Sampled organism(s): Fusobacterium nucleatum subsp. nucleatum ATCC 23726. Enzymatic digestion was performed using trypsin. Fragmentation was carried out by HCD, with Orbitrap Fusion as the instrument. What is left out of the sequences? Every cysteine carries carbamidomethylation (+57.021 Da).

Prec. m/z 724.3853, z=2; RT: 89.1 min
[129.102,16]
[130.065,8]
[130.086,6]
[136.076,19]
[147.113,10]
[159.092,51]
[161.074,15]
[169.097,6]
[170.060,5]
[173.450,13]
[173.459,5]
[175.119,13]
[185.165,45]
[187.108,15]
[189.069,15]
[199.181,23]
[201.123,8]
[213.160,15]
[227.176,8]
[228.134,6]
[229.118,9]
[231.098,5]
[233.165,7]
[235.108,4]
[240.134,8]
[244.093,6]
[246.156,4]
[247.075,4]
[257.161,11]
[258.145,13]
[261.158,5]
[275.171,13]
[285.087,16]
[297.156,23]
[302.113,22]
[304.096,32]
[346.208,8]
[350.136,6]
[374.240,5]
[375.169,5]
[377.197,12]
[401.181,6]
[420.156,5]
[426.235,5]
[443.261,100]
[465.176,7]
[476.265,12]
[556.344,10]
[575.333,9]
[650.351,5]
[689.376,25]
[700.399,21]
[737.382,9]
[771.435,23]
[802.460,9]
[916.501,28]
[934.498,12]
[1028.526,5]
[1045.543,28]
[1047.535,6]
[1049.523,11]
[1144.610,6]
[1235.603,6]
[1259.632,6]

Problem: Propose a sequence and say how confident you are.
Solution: LVWDYAGSLPAQK
Reliability: very high
Next best: none

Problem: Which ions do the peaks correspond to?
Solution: 129.102 is y1-H2O; 130.086 is y1-NH3; 136.076 is imm Y; 147.113 is y1; 159.092 is imm W; 169.097 is internal-PA; 185.165 is a2; 201.123 is internal-SL; 213.160 is b2; 235.108 is internal-YA; 257.161 is y2-H2O; 258.145 is y2-NH3; 275.171 is y2; 297.156 is internal-PAQ; 302.113 is internal-WD; 346.208 is y3; 350.136 is internal-DYA; 401.181 is internal-VWD; 426.235 is y4-NH3; 443.261 is y4; 465.176 is internal-WDY; 556.344 is y5; 700.399 is y7; 771.435 is y8; 934.498 is y9; 1049.523 is y10; 1235.603 is y11